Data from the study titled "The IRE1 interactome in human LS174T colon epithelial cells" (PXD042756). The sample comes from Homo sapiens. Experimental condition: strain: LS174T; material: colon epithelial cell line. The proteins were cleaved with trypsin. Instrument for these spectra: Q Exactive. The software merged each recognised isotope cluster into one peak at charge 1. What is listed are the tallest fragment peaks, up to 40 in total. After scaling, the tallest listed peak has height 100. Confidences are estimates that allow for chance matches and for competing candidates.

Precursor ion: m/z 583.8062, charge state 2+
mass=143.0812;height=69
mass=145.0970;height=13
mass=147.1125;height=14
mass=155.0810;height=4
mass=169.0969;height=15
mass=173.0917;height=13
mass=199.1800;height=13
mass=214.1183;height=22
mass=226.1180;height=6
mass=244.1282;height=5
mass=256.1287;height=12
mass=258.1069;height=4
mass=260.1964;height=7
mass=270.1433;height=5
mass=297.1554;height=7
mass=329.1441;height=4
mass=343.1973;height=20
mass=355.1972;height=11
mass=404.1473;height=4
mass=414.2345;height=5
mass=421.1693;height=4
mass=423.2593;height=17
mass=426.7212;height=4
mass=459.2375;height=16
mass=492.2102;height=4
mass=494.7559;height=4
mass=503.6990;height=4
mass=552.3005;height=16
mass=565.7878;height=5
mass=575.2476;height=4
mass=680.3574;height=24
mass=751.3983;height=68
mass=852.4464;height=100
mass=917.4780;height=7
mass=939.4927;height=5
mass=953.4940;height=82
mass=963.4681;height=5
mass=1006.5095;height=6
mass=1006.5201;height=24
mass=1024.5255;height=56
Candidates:
1. AAATTAQEYLK (99%)
Mods: none
Molecular formula: C51H83N13O18
Calculated mass: 1165.5979 Da
Intensity explained: 80%
Bond coverage: 9 of 10
Protein: Villin-1 (VIL1, P09327)
Position in protein: 673-683
Species: Homo sapiens
Precursor neutral mass: 1165.598 Da
Residues the ladder does not order: none
Fragment assignments: 143.0812 b2, 145.0970 internal AT-28, 147.1125 y1, 155.0810 internal AT-18, 173.0917 internal AT, 214.1183 b3, 226.1180 internal AAT-18, 244.1282 internal AAT, 258.1069 internal QE, 260.1964 y2, 297.1554 b4-18, 329.1441 internal AQE, 421.1693 internal QEY, 423.2593 y3, 426.7212 y7(2+), 492.2102 internal AQEY, 552.3005 y4, 680.3574 y5, 751.3983 y6, 852.4464 y7, 953.4940 y8, 1006.5201 y9-18, 1024.5255 y9